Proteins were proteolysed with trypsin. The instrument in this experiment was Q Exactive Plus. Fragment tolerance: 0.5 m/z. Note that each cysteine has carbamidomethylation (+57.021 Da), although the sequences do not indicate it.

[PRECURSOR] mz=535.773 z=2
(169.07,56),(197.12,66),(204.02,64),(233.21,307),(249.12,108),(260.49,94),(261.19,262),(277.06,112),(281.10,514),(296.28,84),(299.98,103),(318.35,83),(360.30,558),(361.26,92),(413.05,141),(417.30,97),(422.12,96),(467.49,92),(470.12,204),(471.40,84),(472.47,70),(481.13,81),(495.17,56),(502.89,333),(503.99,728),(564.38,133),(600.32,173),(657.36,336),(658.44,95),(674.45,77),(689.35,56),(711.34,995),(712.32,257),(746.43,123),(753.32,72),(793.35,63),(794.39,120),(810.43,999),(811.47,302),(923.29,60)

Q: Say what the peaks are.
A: 233.21 a2+; 261.19 b2+; 318.35 y3+; 360.30 b3+; 361.26 b3+ M+1; 417.30 y4+; 564.38 y5+; 711.34 y6+; 712.32 y6+ M+1; 753.32 b6+; 793.35 y7-NH3+; 810.43 y7+; 811.47 y7+ M+1

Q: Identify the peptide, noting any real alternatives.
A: M[+15.9949]IVFM[+15.9949]VNGK (very high, 99%)